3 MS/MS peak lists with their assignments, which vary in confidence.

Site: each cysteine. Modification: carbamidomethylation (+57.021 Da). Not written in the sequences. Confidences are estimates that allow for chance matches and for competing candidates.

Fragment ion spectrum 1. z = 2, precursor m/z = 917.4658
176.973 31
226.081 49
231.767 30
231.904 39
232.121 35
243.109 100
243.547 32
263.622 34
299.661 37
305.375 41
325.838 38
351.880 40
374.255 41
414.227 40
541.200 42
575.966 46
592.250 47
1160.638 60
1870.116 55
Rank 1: NQVAM(ox)NPINTVFDAKR
Probability: 60%
Alternative assignments: none found
Ions assigned: b2 = 243.11; y10 = 1160.64; b2-NH3 = 226.08; y3 = 374.26

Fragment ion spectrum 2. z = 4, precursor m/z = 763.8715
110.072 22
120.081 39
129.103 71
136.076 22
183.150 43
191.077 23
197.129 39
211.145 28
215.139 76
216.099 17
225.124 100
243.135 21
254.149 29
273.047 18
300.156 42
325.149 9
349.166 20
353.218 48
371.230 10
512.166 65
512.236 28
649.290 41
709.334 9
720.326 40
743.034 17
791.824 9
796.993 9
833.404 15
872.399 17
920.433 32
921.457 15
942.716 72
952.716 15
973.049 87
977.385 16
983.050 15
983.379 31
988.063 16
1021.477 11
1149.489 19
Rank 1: ELGVPIVM(ox)HDYLTGGFTANTTLAHYCR
Probability: 60%
Alternative assignments: none found
Ions assigned: b2-H2O = 225.12; a2 = 215.14; b3 = 300.16; imm. F = 120.08; y7 = 920.43; internal GVP = 254.15; imm. H = 110.07; imm. Y = 136.08; b2 = 243.14; internal TGG = 216.10; y8 = 1021.48; internal PIVM(ox)HD = 709.33

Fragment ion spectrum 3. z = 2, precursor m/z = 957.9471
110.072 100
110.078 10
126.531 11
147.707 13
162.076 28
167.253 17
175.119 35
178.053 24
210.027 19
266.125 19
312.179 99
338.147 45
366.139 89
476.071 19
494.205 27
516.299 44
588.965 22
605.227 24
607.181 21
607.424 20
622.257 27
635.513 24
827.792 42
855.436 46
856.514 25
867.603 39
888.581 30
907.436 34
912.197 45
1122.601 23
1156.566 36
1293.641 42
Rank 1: (ac)-ADHQQHQQQQQPIMR
Probability: 90%
Alternative assignments: none found
Ions assigned: imm. H = 110.07; b3 = 366.14; a3 = 338.15; y4 = 516.30; y10 = 1293.64; y9 = 1156.57; y1 = 175.12; b4 = 494.21; b5 = 622.26; b5-NH3 = 605.23; internal HQ = 266.13

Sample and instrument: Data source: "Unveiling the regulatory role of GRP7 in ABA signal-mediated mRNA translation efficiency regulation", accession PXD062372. The origin of the sample is Arabidopsis thaliana. Proteins were digested with trypsin. Fragmentation type: HCD.